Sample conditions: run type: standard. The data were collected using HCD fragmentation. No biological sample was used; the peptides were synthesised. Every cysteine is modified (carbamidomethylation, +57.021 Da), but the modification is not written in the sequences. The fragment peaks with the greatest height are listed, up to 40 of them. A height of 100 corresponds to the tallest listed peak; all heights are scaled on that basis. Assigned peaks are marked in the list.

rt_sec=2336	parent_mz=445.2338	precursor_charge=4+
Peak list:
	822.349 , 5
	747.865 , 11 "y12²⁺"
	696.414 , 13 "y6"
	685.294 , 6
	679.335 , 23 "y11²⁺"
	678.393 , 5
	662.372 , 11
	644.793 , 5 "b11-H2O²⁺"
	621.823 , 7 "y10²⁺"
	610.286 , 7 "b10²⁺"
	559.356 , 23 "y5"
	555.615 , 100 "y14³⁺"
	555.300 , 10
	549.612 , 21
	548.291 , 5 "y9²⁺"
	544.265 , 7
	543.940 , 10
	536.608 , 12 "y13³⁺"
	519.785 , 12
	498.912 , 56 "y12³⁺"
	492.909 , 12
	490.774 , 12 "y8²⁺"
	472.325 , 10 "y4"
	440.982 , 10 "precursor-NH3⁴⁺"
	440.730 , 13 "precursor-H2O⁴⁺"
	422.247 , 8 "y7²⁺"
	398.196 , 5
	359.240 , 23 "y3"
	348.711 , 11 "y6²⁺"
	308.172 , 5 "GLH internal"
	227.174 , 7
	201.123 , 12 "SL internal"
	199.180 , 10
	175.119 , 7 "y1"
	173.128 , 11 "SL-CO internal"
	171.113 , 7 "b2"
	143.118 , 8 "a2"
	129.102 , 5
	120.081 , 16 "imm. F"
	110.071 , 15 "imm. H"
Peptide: LGLHDFDHFHSLAIR
How sure: confident, 99%
Elemental formula: C82H120N24O21
Error: +0.1 ppm
Explained intensity: 77%
Neutral mass: 1776.906 Da
Residues the ladder does not order: A13-I14